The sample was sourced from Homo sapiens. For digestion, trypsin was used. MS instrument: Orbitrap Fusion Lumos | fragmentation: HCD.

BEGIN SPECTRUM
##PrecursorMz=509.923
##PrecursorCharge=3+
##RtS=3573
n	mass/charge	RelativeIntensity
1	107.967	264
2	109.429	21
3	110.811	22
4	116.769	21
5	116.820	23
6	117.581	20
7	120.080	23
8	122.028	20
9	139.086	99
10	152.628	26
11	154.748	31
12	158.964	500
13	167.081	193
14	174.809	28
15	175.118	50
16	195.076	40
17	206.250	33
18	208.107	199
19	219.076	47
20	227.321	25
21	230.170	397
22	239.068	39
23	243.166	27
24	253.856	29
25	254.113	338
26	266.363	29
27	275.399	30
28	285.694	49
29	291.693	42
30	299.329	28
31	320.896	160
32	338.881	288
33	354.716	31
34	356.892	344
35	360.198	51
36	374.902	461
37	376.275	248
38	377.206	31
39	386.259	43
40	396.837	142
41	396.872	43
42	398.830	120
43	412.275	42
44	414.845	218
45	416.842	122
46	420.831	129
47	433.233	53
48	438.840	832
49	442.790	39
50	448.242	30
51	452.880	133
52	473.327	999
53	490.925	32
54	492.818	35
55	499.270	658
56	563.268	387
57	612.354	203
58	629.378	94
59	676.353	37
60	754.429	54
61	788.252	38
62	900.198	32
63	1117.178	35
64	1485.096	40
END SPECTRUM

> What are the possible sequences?
[TMT6plex]-M[Oxidation]ADLDS[Phospho]PPK[TMT6plex] (prob. 99%)

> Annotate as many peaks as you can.
whole tag	230.170
y3++	285.694
y1	376.275
b1	377.206
b2	448.242
y2	473.327
b3-CH4SO	499.270
b3	563.268
b4-CH4SO	612.354
b4	676.353
y5-H3PO4	754.429

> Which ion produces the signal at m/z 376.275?
Identity of m/z 376.275: y1 - the last residue (K), charge 1+.